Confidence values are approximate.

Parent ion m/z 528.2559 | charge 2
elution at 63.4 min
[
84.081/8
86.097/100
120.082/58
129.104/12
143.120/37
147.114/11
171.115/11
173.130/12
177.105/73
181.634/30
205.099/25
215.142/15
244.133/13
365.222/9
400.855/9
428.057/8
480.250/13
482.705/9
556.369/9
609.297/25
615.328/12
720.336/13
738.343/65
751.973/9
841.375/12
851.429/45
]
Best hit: GFIEEDFAK [confident]
Modifications: none; Chemical formula: C49H70N10O16; Monoisotopic mass: 1054.4971 Da; Intensity explained: 69%; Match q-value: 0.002; Order not shown by the fragments: G1-F2, F7-A8
Explained peaks: 84.081 [immonium K-NH3], 86.097 [immonium L/I], 120.082 [immonium F], 129.104 [y1-H2O], 147.114 [y1], 177.105 [a2], 205.099 [b2], 365.222 [y3], 480.250 [y4], 609.297 [y5], 738.343 [y6], 851.429 [y7]

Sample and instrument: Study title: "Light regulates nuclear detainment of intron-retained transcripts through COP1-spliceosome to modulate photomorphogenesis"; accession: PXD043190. Sample origin: Arabidopsis thaliana. Sample details: genotype: DCS2 overexpression (YFP tag); treatment: immunoprecipitation bait DCS2 (YFP tag). Proteins were subjected to digestion with trypsin. Tandem mass spectra were obtained on Orbitrap Fusion by means of HCD fragmentation.